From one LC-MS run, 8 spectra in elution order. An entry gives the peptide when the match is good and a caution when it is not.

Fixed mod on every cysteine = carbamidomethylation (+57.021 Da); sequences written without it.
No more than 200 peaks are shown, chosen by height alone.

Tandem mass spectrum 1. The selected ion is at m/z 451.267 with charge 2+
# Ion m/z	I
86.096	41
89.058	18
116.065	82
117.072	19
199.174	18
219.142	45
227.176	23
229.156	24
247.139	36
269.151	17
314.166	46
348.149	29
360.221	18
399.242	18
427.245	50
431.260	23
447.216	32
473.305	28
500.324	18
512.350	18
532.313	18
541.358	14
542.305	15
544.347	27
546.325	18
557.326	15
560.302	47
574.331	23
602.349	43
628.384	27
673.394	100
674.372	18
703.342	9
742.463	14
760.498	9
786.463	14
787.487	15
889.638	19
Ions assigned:
  116.065 y1 +P
  229.156 y2 +L
  542.305 y5 +LEA
  247.139 b2 +FV
  360.221 b3 +L
  473.305 b4 +L
  602.349 b5 +E
  673.394 b6 +A
  786.463 b7 +L
  219.142 a2
  314.166 LEA internal
  427.245 LLEA internal
  86.096 immonium L/I
Putative peptide: FVLLEALP
Assignment confidence: 90%
Mods: none
Bond coverage: 6 of 7
Organism: Helicobacter pylori
Neutral mass: 900.519 Da

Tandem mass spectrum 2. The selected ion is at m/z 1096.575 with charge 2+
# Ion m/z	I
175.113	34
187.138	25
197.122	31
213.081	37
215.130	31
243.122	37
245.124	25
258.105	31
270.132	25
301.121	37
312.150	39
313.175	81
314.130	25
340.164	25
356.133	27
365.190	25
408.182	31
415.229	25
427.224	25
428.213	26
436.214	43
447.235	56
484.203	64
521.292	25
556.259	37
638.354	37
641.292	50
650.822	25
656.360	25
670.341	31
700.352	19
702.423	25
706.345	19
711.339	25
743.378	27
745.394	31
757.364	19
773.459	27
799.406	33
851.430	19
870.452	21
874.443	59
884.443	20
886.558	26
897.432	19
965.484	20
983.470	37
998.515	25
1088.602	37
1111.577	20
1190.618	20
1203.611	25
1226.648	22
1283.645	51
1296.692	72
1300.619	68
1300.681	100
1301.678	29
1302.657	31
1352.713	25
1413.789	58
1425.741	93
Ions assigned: none made
Putative peptide: unidentified
Neutral mass: 2191.135 Da

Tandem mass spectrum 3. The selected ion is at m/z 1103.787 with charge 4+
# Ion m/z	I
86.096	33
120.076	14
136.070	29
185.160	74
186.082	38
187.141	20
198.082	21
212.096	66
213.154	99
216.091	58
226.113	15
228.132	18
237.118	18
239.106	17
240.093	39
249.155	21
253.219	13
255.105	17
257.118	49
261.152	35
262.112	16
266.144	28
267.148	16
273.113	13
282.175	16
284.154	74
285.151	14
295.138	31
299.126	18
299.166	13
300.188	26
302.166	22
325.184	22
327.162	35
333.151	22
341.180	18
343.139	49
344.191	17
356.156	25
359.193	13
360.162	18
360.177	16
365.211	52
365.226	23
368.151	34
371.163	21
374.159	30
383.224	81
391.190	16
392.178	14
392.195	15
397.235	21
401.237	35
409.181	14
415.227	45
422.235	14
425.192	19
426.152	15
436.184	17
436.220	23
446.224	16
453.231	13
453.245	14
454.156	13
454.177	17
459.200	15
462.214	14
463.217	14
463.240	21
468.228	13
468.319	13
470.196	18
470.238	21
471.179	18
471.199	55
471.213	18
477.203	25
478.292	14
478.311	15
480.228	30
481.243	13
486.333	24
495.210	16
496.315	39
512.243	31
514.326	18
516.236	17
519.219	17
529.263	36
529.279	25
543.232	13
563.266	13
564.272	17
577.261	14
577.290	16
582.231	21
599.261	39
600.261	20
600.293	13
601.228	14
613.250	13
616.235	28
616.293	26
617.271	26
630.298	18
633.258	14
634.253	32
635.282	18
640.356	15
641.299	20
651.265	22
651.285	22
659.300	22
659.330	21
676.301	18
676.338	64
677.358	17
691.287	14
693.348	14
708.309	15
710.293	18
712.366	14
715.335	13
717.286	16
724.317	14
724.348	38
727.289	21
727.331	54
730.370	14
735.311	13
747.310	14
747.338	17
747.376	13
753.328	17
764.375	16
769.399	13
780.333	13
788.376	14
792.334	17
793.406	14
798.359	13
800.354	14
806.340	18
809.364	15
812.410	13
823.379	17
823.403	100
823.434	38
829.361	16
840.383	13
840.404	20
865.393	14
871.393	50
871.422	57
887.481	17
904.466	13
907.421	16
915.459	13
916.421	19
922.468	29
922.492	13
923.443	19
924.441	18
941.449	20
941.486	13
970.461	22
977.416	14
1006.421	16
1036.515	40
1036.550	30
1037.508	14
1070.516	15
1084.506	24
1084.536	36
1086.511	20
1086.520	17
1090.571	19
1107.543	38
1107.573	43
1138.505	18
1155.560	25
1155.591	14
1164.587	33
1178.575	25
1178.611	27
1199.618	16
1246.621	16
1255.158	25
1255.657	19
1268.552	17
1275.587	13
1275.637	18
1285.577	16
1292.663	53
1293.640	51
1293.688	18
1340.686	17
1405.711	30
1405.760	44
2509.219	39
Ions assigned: none made
Putative peptide: no confident match
Neutral mass: 4411.119 Da

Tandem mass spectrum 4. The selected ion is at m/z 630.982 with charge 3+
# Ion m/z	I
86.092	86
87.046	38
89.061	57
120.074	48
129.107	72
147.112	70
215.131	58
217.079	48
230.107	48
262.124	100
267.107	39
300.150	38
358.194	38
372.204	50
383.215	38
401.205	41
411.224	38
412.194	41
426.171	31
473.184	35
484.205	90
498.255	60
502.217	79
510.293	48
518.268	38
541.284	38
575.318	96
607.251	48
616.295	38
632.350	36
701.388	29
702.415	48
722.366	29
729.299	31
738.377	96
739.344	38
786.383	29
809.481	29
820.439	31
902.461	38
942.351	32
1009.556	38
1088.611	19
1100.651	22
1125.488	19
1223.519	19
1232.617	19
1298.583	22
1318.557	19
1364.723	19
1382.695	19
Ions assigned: none made
Putative peptide: unassigned
Neutral mass: 1889.924 Da

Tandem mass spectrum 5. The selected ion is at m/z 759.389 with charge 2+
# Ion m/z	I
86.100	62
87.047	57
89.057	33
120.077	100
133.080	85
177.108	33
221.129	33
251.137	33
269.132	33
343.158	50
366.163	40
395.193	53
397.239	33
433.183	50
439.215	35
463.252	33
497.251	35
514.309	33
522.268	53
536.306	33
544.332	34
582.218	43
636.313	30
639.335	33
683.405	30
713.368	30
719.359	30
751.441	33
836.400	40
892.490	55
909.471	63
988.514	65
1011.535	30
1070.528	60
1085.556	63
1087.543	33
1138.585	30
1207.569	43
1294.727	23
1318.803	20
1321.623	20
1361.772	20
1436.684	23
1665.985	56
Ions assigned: none made
Putative peptide: unassigned
Neutral mass: 1516.763 Da

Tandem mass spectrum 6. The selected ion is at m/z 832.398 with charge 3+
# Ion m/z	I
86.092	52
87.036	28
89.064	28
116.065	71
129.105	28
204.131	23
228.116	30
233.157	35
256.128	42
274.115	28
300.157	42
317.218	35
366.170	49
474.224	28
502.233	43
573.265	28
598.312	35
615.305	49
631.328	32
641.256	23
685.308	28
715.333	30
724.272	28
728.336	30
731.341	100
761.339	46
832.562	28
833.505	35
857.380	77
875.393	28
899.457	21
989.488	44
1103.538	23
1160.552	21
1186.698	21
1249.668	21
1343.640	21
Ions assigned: none made
Putative peptide: unknown
Neutral mass: 2494.172 Da

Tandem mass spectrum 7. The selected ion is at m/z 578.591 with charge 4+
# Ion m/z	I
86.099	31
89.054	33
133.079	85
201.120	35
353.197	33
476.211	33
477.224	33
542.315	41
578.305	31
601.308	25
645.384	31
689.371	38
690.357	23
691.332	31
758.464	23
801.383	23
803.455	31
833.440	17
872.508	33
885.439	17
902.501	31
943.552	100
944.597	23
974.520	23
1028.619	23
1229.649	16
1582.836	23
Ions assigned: none made
Putative peptide: no reliable match
Neutral mass: 2310.335 Da

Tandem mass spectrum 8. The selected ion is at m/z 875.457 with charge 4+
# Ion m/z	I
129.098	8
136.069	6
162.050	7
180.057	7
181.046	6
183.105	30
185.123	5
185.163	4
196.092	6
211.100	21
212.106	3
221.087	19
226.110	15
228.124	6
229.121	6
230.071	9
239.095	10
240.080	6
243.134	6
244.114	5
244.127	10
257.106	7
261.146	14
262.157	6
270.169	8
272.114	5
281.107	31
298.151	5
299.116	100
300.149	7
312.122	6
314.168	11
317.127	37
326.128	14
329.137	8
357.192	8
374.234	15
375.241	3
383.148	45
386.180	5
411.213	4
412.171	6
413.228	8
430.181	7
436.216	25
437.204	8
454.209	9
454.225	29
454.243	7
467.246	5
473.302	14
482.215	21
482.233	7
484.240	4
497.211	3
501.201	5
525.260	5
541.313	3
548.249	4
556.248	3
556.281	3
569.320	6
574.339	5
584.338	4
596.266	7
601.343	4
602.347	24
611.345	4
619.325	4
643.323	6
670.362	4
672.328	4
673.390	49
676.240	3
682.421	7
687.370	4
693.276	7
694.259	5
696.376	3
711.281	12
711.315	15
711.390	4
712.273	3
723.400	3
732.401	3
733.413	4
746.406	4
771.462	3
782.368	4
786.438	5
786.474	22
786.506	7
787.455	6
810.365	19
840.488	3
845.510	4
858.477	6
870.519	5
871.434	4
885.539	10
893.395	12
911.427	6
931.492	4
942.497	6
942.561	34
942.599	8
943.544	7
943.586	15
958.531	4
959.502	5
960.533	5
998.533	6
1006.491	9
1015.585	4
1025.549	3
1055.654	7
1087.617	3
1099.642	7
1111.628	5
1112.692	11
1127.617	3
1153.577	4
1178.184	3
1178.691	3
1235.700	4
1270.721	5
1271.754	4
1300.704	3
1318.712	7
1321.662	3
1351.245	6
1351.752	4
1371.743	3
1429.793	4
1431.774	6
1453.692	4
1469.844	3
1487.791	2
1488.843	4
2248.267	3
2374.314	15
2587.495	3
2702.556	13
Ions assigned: none made
Putative peptide: no peptide assigned
Neutral mass: 3497.799 Da

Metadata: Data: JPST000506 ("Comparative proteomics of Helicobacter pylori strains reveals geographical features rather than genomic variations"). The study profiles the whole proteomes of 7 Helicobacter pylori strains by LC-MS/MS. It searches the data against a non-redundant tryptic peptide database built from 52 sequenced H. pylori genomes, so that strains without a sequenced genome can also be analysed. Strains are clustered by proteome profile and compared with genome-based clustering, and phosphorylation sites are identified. Sample details: organism: Helicobacter pylori. The peptides come from proteins digested with trypsin.